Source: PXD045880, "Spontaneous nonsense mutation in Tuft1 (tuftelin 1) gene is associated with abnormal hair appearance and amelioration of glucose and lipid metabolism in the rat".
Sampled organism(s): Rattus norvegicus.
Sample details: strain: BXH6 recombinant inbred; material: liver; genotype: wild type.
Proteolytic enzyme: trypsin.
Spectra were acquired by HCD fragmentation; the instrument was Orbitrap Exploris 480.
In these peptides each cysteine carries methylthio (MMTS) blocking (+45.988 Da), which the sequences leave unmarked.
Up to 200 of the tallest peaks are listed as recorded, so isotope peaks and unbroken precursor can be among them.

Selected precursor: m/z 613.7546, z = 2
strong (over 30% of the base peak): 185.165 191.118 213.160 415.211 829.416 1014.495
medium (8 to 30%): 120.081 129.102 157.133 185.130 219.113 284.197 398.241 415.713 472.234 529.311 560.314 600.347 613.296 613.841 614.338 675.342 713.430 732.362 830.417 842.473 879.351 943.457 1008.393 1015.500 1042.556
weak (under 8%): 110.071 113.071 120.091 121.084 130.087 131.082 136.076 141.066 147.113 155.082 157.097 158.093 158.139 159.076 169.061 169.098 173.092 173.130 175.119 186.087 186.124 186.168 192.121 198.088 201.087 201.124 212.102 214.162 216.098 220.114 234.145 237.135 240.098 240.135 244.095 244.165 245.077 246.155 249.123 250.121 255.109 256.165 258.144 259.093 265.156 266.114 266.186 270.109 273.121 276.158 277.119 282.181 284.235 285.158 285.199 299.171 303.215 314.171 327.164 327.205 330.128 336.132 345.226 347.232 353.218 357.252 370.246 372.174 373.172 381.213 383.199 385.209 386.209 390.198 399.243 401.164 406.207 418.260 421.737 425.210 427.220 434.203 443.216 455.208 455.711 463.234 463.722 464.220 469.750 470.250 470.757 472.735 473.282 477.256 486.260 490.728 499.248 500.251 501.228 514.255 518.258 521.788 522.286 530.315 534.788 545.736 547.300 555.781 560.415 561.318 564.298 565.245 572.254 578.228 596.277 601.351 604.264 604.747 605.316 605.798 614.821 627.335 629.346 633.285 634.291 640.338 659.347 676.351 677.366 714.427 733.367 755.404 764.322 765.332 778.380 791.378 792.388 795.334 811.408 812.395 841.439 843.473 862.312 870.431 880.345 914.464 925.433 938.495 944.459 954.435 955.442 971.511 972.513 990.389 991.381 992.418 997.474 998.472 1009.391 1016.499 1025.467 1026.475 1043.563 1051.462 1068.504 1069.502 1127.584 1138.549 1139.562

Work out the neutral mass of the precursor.
Taking the proton mass 1.00728 off the m/z and then multiplying by 2 gives 1225.495 Da.

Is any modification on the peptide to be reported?
No modifications to list.

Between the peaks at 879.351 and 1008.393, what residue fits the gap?
Spacing 129.042 -> glutamate (E), residue mass 129.043.

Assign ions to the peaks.
147.113: y1 +K, 276.158: y2 +E, 390.198: y3 +N, 518.258: y4 +Q, 633.285: y5 +D, 764.322: y6 +M, 879.351: y7 +D, 1008.393: y8 +E, 219.113: b2 +AF, 129.102: y1-H2O, 130.087: y1-NH3, 258.144: y2-H2O, 373.172: y3-NH3, 501.228: y4-NH3, 990.389: y8-H2O, 191.118: a2, 604.747: parent-H2O++, 120.081: imm. F, 121.084: imm. F 13C, 192.121: a2 13C, 220.114: b2 13C, 634.291: y5 13C, 765.332: y6 13C, 1009.391: y8 13C

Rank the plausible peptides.
AFEDMDQNEK
Posterior probability: 0.99
Other possibilities: -